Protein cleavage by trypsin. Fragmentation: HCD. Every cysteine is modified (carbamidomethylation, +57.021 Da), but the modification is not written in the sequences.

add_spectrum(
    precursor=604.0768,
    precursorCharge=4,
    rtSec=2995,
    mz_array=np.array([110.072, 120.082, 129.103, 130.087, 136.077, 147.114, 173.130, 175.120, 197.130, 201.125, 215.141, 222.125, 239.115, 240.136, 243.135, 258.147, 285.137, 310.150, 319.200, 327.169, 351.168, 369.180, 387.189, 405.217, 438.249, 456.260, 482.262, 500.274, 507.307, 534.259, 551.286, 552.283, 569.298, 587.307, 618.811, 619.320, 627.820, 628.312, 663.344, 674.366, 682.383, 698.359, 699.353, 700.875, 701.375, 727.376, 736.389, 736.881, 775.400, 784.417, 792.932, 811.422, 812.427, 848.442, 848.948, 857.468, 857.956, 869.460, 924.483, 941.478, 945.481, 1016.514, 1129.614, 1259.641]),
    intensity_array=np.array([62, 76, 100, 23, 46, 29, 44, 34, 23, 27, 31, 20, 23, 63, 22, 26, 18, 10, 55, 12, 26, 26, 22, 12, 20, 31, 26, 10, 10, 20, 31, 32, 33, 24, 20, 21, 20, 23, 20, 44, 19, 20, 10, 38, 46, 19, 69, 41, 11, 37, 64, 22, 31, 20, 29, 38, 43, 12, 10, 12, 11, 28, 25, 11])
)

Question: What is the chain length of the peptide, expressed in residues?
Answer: It has 21 residues.

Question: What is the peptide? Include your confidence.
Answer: EKELSIELANIRDEVAFHTAK, 0.99

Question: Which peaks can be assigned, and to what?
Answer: 147.114 is y1, 319.200 is y3, 456.260 is y4, 674.366 is y6, 700.875 is y12++, 736.389 is y13++, 792.932 is y14++, 258.147 is b2, 387.189 is b3, 500.274 is b4, 587.307 is b5, 129.103 is y1-H2O, 130.087 is y1-NH3, 201.125 is y2-NH3, 438.249 is y4-H2O, 784.417 is y14-NH3++, 848.442 is y15-H2O++, 848.948 is y15-NH3++, 240.136 is b2-H2O, 369.180 is b3-H2O, 482.262 is b4-H2O, 569.298 is b5-H2O, 682.383 is b6-H2O, 811.422 is b7-H2O, 812.427 is b14-NH3++, 215.141 is internal EL-CO, 239.115 is internal HT, 243.135 is internal EL, 285.137 is internal FH, 310.150 is internal HTA, 110.072 is immonium H, 120.082 is immonium F, 701.375 is y12++ M+1

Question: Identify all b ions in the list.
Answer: b2, b3, b4 and b5.

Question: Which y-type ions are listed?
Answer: y1, y3, y4, y6, y12, y13 and y14.